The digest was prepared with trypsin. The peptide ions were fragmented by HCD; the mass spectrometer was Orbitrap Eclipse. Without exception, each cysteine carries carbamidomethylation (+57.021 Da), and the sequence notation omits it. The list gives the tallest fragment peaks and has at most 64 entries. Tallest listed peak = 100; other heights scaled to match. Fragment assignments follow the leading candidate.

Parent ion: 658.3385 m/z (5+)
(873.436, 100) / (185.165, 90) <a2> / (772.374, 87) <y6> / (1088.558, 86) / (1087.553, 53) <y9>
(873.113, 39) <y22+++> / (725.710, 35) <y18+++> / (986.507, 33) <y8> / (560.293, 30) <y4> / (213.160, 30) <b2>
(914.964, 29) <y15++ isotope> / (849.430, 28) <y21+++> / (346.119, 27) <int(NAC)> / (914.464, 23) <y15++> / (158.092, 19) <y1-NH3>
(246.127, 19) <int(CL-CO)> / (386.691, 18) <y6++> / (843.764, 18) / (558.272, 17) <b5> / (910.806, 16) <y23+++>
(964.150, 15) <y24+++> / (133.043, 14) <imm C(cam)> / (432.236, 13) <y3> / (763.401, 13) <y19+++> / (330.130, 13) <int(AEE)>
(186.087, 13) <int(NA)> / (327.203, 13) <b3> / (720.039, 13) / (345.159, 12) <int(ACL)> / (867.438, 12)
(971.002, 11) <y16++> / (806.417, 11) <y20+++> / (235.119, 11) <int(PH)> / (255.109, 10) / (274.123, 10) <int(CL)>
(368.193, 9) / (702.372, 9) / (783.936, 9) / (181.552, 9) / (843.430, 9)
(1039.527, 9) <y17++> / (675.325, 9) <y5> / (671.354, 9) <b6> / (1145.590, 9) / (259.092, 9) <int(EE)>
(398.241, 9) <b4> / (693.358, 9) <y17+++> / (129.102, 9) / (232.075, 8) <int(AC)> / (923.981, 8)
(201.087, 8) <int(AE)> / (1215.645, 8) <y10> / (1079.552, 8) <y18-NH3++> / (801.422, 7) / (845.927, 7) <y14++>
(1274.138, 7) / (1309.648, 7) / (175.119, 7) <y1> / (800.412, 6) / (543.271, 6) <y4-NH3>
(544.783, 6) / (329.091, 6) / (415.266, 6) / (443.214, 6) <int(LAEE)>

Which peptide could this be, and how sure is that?
LVNACLAEELPHIHAFEQKTLTPDQWAR
Confidence: 0.99

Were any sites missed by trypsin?
The missed-cleavage count is 1, with no cut after K19.

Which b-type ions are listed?
b2, b3, b4, b5 and b6.

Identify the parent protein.
BolA-like protein 2 (BOLA2, Q9H3K6), residues 55 to 82.